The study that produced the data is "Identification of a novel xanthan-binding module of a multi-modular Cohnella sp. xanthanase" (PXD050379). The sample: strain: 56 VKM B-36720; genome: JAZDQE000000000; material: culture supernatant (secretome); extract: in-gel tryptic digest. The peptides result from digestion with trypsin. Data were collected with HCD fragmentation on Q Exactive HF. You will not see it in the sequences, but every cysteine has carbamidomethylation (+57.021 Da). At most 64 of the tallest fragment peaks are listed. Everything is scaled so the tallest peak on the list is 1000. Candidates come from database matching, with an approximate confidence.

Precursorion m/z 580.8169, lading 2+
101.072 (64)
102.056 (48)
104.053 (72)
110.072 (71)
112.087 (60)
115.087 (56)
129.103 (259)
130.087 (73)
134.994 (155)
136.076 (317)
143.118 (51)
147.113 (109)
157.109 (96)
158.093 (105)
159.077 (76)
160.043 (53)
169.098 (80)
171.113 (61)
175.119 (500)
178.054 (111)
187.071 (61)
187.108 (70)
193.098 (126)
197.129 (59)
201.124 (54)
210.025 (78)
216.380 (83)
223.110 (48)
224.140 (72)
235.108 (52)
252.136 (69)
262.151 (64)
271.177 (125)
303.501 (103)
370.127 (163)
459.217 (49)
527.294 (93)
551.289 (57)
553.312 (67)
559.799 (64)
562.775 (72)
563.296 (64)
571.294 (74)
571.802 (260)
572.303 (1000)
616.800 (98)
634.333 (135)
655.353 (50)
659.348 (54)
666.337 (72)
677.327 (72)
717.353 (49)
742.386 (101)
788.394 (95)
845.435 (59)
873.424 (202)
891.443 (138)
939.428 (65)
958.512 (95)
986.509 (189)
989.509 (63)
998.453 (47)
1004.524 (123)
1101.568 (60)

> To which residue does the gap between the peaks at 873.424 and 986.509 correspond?
With a residue mass of 113.084, leucine or isoleucine (L/I) matches the gap of 113.085.

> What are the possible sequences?
RIQEGASMLR
Confidence: 99%

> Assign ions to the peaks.
  572.303 prec-NH3 2+
  175.119 y1
  873.424 b8
  986.509 b9
  891.443 y8
  634.333 y6
  271.177 y2-NH3
  1004.524 y9
  158.093 y1-NH3
  742.386 b7
  157.109 y1-H2O
  958.512 a9
  527.294 b4
  159.077 AS internal
  104.053 M immonium
  101.072 Q immonium
  187.071 EG internal
  112.087 R-NH3 immonium
  845.435 a8
  655.353 b6
  102.056 E immonium